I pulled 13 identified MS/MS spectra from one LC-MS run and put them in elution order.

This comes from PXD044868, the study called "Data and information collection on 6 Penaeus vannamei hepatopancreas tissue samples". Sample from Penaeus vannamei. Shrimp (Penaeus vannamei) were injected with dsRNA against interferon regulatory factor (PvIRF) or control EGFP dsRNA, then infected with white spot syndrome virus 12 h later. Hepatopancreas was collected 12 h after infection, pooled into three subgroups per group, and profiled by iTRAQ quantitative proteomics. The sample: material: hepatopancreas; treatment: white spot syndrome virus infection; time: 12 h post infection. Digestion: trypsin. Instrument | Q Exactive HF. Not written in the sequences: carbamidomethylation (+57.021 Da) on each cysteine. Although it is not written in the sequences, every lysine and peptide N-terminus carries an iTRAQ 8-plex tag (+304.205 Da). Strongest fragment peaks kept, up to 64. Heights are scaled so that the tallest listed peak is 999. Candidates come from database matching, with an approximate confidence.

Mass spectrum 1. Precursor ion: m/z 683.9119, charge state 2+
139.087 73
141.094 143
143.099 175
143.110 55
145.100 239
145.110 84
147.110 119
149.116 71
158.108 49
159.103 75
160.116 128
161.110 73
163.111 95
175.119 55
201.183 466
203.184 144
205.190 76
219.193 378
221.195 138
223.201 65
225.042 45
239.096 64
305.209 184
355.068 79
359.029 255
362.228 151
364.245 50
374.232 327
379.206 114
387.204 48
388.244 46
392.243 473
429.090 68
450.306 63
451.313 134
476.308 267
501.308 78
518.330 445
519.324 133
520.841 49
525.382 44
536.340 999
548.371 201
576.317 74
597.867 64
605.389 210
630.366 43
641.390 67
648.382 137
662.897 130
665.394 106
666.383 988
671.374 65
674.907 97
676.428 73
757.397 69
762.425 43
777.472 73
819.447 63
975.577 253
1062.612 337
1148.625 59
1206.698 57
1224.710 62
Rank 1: SPTTAGPK
Confidence in the match: confident
Modifications: only the fixed ones | Calculated monoisotopic mass: 1365.8077 Da | Mass error: +1.1 ppm | Cleavages seen: 6 of 7 | Source protein: Putative ablim (C7M84_020330, A0A423SCF0) | Location: 134-141 | Organism: Penaeus vannamei
Annotation: 392.243 (b1); 975.577 (y7); 605.389 (y3); 548.371 (y2); 305.209 (cleaved tag); 451.313 (y1); 674.907 (prec-18^2+); 777.472 (y5); 676.428 (y4); 819.447 (b6); 364.245 (a1); 762.425 (b5)

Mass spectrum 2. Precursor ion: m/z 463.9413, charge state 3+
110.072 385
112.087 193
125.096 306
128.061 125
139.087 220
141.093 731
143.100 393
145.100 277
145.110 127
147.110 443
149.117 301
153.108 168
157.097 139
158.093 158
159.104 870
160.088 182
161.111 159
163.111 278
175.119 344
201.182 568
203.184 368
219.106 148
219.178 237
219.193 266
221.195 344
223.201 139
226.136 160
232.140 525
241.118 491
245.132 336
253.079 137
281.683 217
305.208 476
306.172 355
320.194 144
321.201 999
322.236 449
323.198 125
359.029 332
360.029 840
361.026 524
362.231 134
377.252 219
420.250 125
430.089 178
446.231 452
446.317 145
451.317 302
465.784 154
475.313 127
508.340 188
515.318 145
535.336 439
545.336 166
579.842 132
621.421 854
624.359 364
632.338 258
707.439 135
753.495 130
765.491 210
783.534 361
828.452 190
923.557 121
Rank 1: TRPVATVEGR
Confidence in the match: confident
Modifications: only the fixed ones | Calculated monoisotopic mass: 1388.8043 Da | Mass error: -1.6 ppm | Cleavages seen: 6 of 9 | Source protein: Putative integrin alpha-PS4-like isoform X1 (C7M84_016968, A0A3R7PFT0) | Location: 609-618 | Organism: Penaeus vannamei
Annotation: 321.201 (b3-18^2+); 232.140 (y2); 175.119 (y1); 632.338 (y6); 281.683 (b2^2+); 112.087 (immonium R-17); 828.452 (y8); 545.336 (b2-17); 158.093 (y1-17); 465.784 (b6^2+); 515.318 (b7^2+); 579.842 (b8^2+)

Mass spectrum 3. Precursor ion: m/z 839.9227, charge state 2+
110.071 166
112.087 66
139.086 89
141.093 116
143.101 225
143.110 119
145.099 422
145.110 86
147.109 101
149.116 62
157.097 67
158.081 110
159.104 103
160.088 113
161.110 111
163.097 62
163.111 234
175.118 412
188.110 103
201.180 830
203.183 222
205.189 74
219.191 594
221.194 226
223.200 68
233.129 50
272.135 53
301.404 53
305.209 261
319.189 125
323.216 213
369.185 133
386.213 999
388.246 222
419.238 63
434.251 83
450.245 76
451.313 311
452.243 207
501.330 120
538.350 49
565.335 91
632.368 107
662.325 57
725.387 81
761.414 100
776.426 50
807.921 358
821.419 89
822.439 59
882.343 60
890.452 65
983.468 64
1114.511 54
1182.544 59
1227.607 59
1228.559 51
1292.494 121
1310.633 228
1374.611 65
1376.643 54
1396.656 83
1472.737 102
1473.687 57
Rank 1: M[Oxidation]LMEECNK
Confidence in the match: fairly confident
Modifications: oxidation on M1 | Calculated monoisotopic mass: 1677.8350 Da | Mass error: -2.4 ppm | Cleavages seen: 6 of 7
Annotation: 807.921 (prec-64^2+); 451.313 (y1); 305.209 (cleaved tag); 452.243 (b1); 501.330 (b2-64); 632.368 (b3-64); 761.414 (b4-64); 565.335 (b2); 725.387 (y3); 890.452 (b5-64); 983.468 (y5); 1227.607 (y7); 1114.511 (b6)

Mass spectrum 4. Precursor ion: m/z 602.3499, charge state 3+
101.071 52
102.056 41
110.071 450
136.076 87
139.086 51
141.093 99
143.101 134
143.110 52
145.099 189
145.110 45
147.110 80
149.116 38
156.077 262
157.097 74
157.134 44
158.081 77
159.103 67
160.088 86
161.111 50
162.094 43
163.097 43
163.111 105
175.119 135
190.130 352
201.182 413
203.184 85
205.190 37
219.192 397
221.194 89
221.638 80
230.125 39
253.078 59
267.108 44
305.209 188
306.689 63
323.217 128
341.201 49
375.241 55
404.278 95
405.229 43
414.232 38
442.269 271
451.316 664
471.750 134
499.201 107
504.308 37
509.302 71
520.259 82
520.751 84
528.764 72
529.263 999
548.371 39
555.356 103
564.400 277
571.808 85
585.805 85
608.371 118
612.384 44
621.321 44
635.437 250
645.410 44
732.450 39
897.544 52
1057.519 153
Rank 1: HLGSQDDIALK
Confidence in the match: confident
Modifications: only the fixed ones | Calculated monoisotopic mass: 1804.0304 Da | Mass error: -1.4 ppm | Cleavages seen: 9 of 10 | Source protein: V-type proton ATPase subunit G (C7M84_011171, A0A3R7PG00) | Location: 62-72 | Organism: Penaeus vannamei
Annotation: 529.263 (b7^2+); 451.316 (y1); 110.071 (immonium H); 564.400 (y2); 442.269 (b1); 635.437 (y3); 305.209 (cleaved tag); 1057.519 (b7); 471.750 (b6^2+); 555.356 (b2); 585.805 (b8^2+); 520.751 (b7-17^2+); 520.259 (b7-18^2+); 221.638 (b1^2+); 306.689 (b3^2+); 101.071 (immonium Q); 341.201 (b4-18^2+); 621.321 (b9^2+); 405.229 (b5-18^2+); 414.232 (b5^2+)

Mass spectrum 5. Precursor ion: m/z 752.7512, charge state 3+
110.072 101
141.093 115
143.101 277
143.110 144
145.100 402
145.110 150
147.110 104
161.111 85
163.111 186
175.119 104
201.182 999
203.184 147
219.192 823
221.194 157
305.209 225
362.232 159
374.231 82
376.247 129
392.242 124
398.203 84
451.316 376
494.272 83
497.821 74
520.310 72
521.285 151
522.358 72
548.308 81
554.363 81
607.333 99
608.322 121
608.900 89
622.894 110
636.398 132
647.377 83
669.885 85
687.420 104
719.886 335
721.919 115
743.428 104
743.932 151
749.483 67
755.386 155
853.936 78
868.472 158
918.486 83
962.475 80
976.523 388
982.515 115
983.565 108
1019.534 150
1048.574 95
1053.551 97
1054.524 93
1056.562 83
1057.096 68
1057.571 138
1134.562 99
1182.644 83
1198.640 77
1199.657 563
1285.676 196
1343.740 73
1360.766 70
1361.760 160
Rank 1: GSASPVDRPSAFETVK
Confidence in the match: fairly confident
Modifications: only the fixed ones | Calculated monoisotopic mass: 2255.2371 Da | Mass error: -2.4 ppm | Cleavages seen: 7 of 15
Annotation: 451.316 (y1); 305.209 (cleaved tag); 362.232 (b1); 1057.571 (b8-17); 607.333 (b4); 669.885 (y9^2+); 1182.644 (y8); 1056.562 (b8-18); 918.486 (b7); 853.936 (b14^2+); 520.310 (b3)
Probable co-eluting peptide: SESFINAK (2+), giving 521.285 (b2); 608.322 (b3); 636.398 (y3); 749.483 (y4); 755.386 (b4); 868.472 (b5); 982.515 (b6); 1053.551 (b7)

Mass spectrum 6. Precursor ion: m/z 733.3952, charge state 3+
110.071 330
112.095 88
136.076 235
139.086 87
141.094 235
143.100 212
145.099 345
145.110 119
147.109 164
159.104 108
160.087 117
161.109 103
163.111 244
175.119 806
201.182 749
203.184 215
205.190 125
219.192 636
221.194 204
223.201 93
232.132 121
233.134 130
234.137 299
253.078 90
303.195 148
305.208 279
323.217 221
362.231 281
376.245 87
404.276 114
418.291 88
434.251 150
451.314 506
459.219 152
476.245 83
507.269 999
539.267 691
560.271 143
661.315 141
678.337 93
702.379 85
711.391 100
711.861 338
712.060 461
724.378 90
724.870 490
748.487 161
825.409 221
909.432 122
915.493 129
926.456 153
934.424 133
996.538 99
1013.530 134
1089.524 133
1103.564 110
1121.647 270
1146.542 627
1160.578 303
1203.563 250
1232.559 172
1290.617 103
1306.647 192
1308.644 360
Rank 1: EQM[Oxidation]RPDPEFPTVK
Confidence in the match: fairly confident
Modifications: oxidation on M3 | Calculated monoisotopic mass: 2197.1663 Da | Mass error: -1.1 ppm | Cleavages seen: 4 of 12 | Source protein: Putative phosphoglucomutase-2 (C7M84_004699, A0A423TJV3) | Location: 250-262 | Organism: Penaeus vannamei
Annotation: 539.267 (b6^2+); 451.314 (y1); 712.060 (prec-64^3+); 1121.647 (y7); 748.487 (y4); 434.251 (b1); 1013.530 (b6-64)

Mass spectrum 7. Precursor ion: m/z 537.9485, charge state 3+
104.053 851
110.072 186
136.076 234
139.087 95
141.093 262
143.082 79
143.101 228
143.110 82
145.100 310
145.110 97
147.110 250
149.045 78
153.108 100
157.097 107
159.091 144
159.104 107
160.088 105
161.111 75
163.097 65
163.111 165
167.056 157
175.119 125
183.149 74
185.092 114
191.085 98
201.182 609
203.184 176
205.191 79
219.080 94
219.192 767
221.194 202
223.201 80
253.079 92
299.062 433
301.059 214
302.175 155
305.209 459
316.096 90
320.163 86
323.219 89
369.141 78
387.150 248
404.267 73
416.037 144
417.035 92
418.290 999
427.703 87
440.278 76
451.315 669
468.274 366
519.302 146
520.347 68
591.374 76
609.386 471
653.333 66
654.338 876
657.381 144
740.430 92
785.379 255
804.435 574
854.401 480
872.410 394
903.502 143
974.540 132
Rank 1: YADMSMASK
Confidence in the match: confident
Modifications: only the fixed ones | Calculated monoisotopic mass: 1610.8258 Da | Mass error: -1.3 ppm | Cleavages seen: 6 of 8 | Source protein: Oligomycin sensitivity conferral protein (C7M84_001091, A0A3R7QVW0) | Location: 182-190 | Organism: Penaeus vannamei
Annotation: 654.338 (b3); 104.053 (immonium M); 451.315 (y1); 854.401 (b5-18); 609.386 (y3); 872.410 (b5); 468.274 (b1); 785.379 (b4); 136.076 (immonium Y); 740.430 (y4); 440.278 (a1); 591.374 (y3-18)

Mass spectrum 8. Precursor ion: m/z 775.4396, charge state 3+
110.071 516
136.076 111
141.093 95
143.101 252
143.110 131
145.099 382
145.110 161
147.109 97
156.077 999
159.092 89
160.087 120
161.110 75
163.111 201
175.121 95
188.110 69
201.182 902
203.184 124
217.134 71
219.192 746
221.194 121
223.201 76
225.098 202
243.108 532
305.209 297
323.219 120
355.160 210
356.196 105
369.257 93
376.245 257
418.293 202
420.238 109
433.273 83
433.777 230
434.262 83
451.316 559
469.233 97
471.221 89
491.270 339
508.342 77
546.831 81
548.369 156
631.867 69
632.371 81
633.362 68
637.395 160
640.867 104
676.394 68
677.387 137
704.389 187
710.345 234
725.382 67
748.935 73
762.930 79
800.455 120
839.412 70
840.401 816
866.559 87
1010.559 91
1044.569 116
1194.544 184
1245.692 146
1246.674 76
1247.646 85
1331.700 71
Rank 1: KEPETSPFYWK
Confidence in the match: confident
Modifications: only the fixed ones | Calculated monoisotopic mass: 2323.2980 Da | Mass error: -0.5 ppm | Cleavages seen: 7 of 10 | Source protein: Fatty-acid amide hydrolase 2 (C7M84_015489, A0A3R7SM14) | Location: 472-482 | Organism: Penaeus vannamei
Annotation: 451.316 (y1); 305.209 (cleaved tag); 433.777 (b2^2+); 637.395 (y2); 800.455 (y3); 1044.569 (y5); 136.076 (immonium Y); 640.867 (b6^2+); 369.257 (b1^2+); 159.092 (immonium W); 866.559 (b2); 632.371 (b6-18^2+ M+1); 546.831 (b4^2+); 762.930 (b8^2+); 631.867 (b6-18^2+)

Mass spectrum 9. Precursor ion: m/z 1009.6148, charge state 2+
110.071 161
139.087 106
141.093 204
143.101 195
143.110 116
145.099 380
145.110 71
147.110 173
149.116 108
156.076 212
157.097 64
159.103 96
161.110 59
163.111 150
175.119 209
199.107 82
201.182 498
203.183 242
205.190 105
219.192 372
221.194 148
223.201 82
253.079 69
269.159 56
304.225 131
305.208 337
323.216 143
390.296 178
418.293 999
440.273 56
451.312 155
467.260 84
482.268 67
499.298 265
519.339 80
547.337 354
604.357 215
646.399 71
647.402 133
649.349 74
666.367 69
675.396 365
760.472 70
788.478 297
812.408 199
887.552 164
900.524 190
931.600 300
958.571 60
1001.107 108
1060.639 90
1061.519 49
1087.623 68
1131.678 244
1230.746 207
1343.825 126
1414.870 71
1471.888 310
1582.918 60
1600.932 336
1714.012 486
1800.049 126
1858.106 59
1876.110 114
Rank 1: LEGAIVAEKPNIR
Confidence in the match: confident
Modifications: only the fixed ones | Calculated monoisotopic mass: 2017.2145 Da | Mass error: +0.3 ppm | Cleavages seen: 10 of 12 | Source protein: vesicle-fusing ATPase (C7M84_015803, A0A3R7PBU3) | Location: 113-125 | Organism: Penaeus vannamei
Annotation: 418.293 (b1); 1714.012 (b11-17); 675.396 (b4); 547.337 (b2); 1600.932 (y12); 1471.888 (y11); 931.600 (y5); 788.478 (b5); 499.298 (y4); 1131.678 (y7); 604.357 (b3); 175.119 (y1); 1230.746 (y8); 390.296 (a1); 887.552 (b6); 647.402 (a4); 1343.825 (y9); 1001.107 (prec-17^2+); 1060.639 (y6); 519.339 (a2); 1414.870 (y10); 760.472 (b9^2+); 1087.623 (b8); 482.268 (y4-17); 1582.918 (y12-18)

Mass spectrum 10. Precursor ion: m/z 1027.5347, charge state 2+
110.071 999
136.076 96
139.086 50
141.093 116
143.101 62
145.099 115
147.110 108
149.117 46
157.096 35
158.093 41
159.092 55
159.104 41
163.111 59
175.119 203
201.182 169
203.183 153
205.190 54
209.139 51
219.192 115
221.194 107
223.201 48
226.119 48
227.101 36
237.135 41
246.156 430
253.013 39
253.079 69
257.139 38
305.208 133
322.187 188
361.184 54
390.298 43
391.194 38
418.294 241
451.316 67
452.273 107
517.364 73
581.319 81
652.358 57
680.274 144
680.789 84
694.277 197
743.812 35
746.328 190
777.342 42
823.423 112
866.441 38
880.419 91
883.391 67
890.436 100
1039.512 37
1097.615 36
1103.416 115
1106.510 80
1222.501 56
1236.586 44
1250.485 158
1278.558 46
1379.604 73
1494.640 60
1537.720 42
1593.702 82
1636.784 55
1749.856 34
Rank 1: IVSVDAVADLSNEDFR
Confidence in the match: fairly confident
Modifications: only the fixed ones | Calculated monoisotopic mass: 2053.0635 Da | Mass error: -4.2 ppm | Cleavages seen: 6 of 15
Annotation: 418.294 (b1); 175.119 (y1); 322.187 (y2); 880.419 (y7); 517.364 (b2); 1636.784 (y15); 1236.586 (y11); 390.298 (a1); 1537.720 (y14); 158.093 (y1-17)

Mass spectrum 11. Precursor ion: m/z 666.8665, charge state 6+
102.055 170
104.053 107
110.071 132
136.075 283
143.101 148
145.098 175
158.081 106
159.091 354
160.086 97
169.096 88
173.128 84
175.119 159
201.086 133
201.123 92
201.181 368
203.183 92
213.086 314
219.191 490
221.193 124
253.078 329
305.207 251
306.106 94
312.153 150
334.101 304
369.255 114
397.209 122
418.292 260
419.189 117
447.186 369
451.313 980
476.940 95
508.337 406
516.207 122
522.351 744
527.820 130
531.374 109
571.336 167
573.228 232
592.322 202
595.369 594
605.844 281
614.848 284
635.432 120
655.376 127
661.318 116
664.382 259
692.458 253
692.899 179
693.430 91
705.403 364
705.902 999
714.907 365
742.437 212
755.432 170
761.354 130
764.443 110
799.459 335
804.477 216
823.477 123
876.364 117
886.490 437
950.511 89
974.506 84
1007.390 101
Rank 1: KSTESSVTVPDVPSIHDLFAEAEAGGAGLAK
Confidence in the match: fairly confident
Modifications: only the fixed ones | Calculated monoisotopic mass: 3995.1620 Da | Mass error: -1.7 ppm | Cleavages seen: 11 of 30
Annotation: 705.902 (b8-18^2+); 451.313 (y1); 522.351 (y2); 714.907 (b8^2+); 614.848 (b6^2+); 605.844 (b6-18^2+); 664.382 (b7^2+); 692.458 (y4); 755.432 (b9-18^2+); 102.055 (immonium E); 571.336 (b5^2+); 312.153 (int. VPD); 110.071 (immonium H); 527.820 (b4^2+); 655.376 (b7-18^2+); 635.432 (y3); 419.189 (int. FAEA); 369.255 (b1^2+); 764.443 (b9^2+)

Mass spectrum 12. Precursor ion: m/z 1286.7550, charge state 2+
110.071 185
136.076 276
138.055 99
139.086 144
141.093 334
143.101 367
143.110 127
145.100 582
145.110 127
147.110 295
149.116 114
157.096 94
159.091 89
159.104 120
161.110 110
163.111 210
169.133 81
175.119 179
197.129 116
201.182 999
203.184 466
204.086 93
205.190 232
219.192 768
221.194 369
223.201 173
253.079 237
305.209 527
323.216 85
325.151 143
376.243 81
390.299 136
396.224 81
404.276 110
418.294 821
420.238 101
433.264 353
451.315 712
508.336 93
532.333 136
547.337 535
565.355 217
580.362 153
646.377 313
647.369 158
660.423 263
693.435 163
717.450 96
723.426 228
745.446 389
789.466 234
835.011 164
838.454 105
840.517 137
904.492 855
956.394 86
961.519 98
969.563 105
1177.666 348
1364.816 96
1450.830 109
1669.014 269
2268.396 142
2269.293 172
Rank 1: IELEDGPLKEFLEK
Confidence in the match: confident
Modifications: only the fixed ones | Calculated monoisotopic mass: 2571.4928 Da | Mass error: +1.0 ppm | Cleavages seen: 11 of 13 | Source protein: Ubiquitin carboxyl-terminal hydrolase (C7M84_021681, A0A3R7LP93) | Location: 68-81 | Organism: Penaeus vannamei
Annotation: 904.492 (b5); 418.294 (b1); 451.315 (y1); 547.337 (b2); 1669.014 (y9); 660.423 (b3); 789.466 (b4); 835.011 (y9^2+); 693.435 (y3); 580.362 (y2); 840.517 (y4); 390.299 (a1); 969.563 (y5); 961.519 (b6)

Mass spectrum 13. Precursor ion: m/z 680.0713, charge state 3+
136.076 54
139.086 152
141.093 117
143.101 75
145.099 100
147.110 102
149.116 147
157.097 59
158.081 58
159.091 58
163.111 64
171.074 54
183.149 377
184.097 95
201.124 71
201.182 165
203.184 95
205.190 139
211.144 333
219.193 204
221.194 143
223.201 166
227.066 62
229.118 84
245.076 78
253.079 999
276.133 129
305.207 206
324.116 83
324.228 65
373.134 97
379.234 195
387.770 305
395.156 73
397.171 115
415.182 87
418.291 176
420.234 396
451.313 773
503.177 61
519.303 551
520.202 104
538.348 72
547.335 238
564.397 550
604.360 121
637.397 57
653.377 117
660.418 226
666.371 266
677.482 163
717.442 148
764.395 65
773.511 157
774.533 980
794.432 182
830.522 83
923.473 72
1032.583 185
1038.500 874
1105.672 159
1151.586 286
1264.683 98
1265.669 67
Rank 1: AVEILSDIIQNSK
Confidence in the match: fairly confident
Modifications: only the fixed ones | Calculated monoisotopic mass: 2037.1931 Da | Mass error: -0.5 ppm | Cleavages seen: 6 of 12 | Source protein: Mitochondrial-processing peptidase subunit beta (C7M84_006669, A0A3R7STU0) | Location: 141-153 | Organism: Penaeus vannamei
Annotation: 451.313 (y1); 1032.583 (b7); 717.442 (b4); 604.360 (b3); 830.522 (b5); 538.348 (y2)